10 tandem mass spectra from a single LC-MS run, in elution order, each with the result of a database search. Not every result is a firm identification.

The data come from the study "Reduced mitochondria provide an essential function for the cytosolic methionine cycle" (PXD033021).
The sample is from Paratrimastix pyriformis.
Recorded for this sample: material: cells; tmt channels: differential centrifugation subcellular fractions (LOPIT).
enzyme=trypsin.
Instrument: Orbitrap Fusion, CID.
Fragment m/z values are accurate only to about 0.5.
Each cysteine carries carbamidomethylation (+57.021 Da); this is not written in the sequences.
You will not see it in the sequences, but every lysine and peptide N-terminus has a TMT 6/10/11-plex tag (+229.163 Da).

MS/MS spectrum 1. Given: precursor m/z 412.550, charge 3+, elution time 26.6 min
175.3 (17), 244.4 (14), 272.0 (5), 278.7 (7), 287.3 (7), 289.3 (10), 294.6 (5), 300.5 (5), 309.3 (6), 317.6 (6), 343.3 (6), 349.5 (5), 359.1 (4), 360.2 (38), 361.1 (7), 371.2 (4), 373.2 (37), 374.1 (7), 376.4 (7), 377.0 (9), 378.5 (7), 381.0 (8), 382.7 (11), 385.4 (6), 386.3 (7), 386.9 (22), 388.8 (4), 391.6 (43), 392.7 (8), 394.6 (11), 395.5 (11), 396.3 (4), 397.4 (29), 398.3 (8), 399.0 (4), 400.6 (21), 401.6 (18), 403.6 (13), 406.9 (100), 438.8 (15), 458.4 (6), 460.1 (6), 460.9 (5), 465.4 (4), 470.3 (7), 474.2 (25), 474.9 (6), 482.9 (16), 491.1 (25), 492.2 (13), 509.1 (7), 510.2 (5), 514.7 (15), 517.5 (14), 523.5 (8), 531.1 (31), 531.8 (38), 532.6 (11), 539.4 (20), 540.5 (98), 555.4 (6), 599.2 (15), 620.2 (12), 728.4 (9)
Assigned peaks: [(175.3, "y1"), (289.3, "y2"), (360.2, "y3"), (491.1, "y4"), (620.2, "y5"), (244.4, "b2^2"), (373.2, "b4^2"), (438.8, "b5^2"), (531.1, "b7^2"), (470.3, "b2-17"), (599.2, "b3-17"), (474.2, "b6^2 or y4-17"), (406.9, "parent-18^3"), (361.1, "y3+i")]
Call: TREEMANR (fairly confident, 90%)
Modified residues: only the fixed ones; Calculated monoisotopic mass: 1234.6291 Da; Explained intensity: 37%; Observed mass: 1234.628 Da; Order not shown by the fragments: T1-R2

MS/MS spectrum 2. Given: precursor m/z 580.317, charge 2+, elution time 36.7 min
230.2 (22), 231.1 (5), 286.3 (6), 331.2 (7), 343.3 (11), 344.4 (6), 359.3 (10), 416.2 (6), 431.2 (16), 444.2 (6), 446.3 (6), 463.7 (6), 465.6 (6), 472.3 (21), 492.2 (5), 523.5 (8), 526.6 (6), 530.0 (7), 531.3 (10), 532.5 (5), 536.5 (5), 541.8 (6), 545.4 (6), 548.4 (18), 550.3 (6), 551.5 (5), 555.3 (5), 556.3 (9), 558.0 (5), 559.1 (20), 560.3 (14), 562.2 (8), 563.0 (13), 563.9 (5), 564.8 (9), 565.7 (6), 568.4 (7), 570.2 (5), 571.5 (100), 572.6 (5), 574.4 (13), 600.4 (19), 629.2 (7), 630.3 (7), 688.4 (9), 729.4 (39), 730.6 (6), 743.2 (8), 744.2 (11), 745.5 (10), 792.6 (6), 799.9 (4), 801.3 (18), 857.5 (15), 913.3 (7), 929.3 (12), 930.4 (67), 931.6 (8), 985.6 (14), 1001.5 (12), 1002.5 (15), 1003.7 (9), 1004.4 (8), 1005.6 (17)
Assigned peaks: [(431.2, "y3"), (560.3, "y4"), (688.4, "y5"), (359.3, "b1"), (472.3, "b2"), (600.4, "b3"), (729.4, "b4"), (857.5, "b5"), (985.6, "b6"), (331.2, "a1"), (444.2, "a2"), (571.5, "parent-18^2")]
Call: ELQEQQR (fairly confident, 90%)
Modified residues: only the fixed ones; Calculated monoisotopic mass: 1158.6196 Da; Explained intensity: 35%; Observed mass: 1158.619 Da; Order not shown by the fragments: none

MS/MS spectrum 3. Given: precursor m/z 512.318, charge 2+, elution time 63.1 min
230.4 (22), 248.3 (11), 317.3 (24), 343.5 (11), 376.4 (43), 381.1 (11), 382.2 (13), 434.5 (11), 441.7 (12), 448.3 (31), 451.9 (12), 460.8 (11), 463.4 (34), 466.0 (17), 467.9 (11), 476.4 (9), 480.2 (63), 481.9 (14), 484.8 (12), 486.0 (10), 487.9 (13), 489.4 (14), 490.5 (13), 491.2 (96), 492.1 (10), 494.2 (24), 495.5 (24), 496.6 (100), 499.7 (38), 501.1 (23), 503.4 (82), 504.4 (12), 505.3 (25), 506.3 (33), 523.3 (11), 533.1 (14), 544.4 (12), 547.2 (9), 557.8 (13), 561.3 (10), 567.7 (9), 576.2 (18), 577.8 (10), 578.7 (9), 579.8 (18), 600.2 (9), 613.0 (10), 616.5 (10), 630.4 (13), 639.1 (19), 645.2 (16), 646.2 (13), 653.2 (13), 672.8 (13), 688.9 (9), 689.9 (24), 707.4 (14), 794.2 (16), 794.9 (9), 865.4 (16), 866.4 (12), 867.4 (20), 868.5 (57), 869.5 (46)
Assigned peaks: nothing assigned
Call: unknown
Observed mass: 1022.621 Da

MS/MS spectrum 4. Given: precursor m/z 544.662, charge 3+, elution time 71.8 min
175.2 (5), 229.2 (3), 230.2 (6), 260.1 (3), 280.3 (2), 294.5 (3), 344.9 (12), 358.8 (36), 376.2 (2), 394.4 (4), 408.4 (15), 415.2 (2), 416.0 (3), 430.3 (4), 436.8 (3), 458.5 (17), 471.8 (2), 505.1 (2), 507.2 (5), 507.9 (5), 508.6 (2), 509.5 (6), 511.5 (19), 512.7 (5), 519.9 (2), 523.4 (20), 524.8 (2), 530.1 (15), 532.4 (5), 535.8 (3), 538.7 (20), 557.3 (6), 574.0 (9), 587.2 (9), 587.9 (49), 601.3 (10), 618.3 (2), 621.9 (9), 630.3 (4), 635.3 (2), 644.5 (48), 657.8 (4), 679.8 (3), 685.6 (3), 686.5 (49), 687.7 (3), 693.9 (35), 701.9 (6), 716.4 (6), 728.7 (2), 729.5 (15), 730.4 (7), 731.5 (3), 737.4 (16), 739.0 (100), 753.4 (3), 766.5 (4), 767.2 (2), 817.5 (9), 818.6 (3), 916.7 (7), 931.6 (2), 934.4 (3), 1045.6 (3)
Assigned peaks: [(175.2, "y1"), (532.4, "y2"), (817.5, "y5"), (1045.6, "y7"), (523.4, "y7^2"), (587.9, "y8^2"), (587.2, "b3"), (408.4, "b5^2"), (729.5, "b9^2"), (430.3, "a2"), (358.8, "y4^2 or b4^2"), (538.7, "parent-18^3"), (818.6, "y5+i")]
Call: LDEEVTAIKR (leaning, 70%)
Observed mass: 1630.964 Da

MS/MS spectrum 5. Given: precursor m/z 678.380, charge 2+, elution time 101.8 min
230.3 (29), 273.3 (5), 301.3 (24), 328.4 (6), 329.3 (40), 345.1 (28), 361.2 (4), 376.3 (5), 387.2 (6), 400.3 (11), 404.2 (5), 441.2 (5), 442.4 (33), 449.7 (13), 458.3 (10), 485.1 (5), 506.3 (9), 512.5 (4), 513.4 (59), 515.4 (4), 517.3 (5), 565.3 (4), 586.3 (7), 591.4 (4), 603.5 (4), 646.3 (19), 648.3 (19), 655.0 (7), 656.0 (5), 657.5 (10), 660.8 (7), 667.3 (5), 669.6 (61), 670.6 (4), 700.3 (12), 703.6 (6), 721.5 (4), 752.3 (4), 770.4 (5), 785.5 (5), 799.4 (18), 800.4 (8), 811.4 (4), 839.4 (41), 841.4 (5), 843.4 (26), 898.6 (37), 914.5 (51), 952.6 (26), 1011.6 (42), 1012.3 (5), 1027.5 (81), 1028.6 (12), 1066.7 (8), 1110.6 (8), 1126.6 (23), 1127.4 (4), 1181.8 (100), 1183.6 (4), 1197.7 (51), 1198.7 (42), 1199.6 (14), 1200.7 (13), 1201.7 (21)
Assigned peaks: [(404.2, "y3"), (517.3, "y4"), (843.4, "y6"), (914.5, "y7"), (1027.5, "y8"), (329.3, "b1"), (442.4, "b2"), (513.4, "b3"), (839.4, "b5"), (952.6, "b6"), (1066.7, "b7"), (1181.8, "b8"), (387.2, "y3-17"), (301.3, "a1"), (669.6, "parent-18^2"), (1028.6, "y8+i")]
Call: VLAYYINDR (fairly confident, 90%)
Modified residues: only the fixed ones; Calculated monoisotopic mass: 1354.7448 Da; Explained intensity: 50%; Observed mass: 1354.745 Da; Order not shown by the fragments: none

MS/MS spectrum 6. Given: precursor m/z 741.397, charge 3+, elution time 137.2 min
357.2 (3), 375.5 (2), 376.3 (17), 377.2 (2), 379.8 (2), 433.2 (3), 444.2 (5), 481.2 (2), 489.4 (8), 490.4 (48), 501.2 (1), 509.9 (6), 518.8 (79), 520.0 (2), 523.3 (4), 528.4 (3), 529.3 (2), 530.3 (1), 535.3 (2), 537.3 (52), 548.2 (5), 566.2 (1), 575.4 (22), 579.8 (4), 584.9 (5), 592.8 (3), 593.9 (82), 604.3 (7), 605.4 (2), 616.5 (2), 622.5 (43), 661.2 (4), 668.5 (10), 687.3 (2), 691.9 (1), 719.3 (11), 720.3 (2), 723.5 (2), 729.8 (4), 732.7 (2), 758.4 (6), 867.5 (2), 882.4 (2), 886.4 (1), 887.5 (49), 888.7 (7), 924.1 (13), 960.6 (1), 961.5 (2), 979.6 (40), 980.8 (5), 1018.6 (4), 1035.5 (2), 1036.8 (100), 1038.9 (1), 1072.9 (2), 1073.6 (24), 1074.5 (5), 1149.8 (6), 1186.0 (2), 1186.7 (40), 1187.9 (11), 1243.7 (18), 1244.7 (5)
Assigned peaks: nothing assigned
Call: no reliable match
Observed mass: 2221.169 Da

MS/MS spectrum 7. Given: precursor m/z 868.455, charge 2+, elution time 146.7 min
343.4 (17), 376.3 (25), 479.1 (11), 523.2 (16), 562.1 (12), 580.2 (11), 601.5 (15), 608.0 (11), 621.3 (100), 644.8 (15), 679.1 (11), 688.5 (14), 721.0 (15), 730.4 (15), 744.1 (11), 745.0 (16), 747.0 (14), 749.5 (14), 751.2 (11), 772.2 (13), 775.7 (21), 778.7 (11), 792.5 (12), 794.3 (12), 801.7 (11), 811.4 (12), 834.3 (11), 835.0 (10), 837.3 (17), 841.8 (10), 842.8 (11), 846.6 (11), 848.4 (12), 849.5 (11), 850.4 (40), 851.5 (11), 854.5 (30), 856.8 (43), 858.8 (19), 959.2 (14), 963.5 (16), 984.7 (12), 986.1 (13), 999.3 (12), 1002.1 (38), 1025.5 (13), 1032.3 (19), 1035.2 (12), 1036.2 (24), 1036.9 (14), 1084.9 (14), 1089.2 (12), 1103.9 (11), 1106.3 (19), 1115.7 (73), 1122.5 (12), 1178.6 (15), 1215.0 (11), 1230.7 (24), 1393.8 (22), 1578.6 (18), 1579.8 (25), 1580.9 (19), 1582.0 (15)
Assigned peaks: [(376.3, "y1"), (523.2, "y2"), (580.2, "y3"), (1115.7, "y7"), (1230.7, "y8"), (1393.8, "y9"), (343.4, "b1"), (621.3, "b3"), (1025.5, "b6"), (854.5, "y5-17")]
Call: LYDLMCMGFK (fairly confident, 90%)
Modified residues: only the fixed ones; Calculated monoisotopic mass: 1734.8913 Da; Explained intensity: 29%; Observed mass: 1734.895 Da; Order not shown by the fragments: L4-C6

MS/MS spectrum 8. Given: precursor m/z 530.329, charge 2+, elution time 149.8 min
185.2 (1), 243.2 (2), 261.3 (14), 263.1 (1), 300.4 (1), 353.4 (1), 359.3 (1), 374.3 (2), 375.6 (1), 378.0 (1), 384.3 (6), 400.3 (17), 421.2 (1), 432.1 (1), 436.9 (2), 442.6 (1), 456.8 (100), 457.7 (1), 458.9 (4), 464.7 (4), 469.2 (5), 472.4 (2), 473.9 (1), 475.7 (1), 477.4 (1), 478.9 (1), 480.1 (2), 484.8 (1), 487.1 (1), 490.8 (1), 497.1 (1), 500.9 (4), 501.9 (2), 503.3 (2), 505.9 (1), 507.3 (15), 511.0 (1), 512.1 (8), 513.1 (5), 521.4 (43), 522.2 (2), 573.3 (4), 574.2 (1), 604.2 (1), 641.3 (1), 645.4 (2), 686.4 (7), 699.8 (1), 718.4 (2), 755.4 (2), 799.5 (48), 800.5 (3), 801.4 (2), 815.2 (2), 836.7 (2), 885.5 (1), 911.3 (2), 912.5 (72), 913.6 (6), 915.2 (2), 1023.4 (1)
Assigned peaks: nothing assigned
Call: no confident match
Observed mass: 1058.643 Da

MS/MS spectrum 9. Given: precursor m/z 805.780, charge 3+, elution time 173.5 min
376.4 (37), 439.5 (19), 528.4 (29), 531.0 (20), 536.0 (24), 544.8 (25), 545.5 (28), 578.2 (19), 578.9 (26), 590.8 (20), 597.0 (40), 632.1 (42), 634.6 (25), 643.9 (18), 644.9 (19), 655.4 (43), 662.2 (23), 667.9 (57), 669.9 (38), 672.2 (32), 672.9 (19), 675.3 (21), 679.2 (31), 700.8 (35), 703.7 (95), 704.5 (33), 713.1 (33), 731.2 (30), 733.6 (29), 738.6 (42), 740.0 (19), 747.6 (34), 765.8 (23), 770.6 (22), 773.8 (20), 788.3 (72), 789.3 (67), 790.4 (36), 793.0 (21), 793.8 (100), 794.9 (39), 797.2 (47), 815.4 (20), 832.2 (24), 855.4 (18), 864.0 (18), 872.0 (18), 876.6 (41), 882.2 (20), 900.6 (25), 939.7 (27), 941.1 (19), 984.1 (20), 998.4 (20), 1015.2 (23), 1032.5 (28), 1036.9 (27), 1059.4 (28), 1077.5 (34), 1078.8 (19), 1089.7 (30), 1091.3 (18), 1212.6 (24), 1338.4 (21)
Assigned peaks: nothing assigned
Call: unknown
Observed mass: 2414.318 Da

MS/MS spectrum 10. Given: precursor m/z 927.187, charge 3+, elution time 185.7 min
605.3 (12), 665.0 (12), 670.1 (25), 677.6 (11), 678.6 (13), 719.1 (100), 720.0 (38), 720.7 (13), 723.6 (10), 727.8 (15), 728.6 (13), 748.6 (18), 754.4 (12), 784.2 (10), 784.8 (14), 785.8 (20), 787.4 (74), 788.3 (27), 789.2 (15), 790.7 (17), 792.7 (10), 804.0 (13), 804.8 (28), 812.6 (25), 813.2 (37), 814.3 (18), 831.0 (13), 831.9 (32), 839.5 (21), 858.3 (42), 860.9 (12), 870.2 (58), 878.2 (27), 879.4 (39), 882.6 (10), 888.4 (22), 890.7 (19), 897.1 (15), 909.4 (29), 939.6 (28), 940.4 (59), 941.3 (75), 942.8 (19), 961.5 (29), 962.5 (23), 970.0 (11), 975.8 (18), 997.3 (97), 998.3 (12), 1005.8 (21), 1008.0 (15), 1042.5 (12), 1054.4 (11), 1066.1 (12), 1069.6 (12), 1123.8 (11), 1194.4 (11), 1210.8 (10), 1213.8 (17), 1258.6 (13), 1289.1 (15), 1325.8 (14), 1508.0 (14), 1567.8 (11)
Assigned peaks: [(787.4, "y5"), (858.3, "y6"), (1069.6, "b8"), (665.0, "b11^2"), (831.9, "b14^2"), (961.5, "b16^2"), (997.3, "b17^2"), (788.3, "y5+i")]
Call: EAVDQILATGTSVFLFAPGWAK (fairly confident, 85%)
Modified residues: only the fixed ones; Calculated monoisotopic mass: 2778.5362 Da; Explained intensity: 22%; Observed mass: 2778.539 Da; Order not shown by the fragments: E1-A8, T9-T11, S12-F14, L15-F16, P18-K22